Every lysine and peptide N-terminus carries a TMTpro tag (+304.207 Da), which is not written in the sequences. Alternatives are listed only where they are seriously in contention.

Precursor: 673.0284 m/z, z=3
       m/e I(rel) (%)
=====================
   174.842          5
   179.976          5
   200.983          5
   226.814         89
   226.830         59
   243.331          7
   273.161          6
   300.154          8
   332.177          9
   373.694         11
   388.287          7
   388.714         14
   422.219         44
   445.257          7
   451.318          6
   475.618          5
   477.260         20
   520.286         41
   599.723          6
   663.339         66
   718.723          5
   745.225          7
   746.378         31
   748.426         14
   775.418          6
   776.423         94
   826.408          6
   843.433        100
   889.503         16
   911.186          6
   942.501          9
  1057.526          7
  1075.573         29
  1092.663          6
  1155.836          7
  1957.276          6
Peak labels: 300.15 [internal-LAD] | 373.69 [y6++] | 422.22 [y7++] | 477.26 [b2+] | 520.29 [y4+] | 663.34 [b3+] | 746.38 [y6+] | 748.43 [a4+] | 776.42 [b4+] | 826.41 [y7-NH3+] | 843.43 [y7+] | 889.50 [b5+] | 942.50 [y8+] | 1057.53 [y9+] | 1075.57 [b7+]
Suggested sequence: GDWLLADVPPEPFTR - 0.99
Mods: only the fixed ones
Calculated mass: 2016.0641 Da
Mass error: -0.4 ppm
Share of listed intensity explained: 65%
Bonds covered: 9 of 14
Precursor neutral mass: 2016.063 Da

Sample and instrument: Cleaved with trypsin. Instrument for these spectra: Orbitrap Fusion Lumos.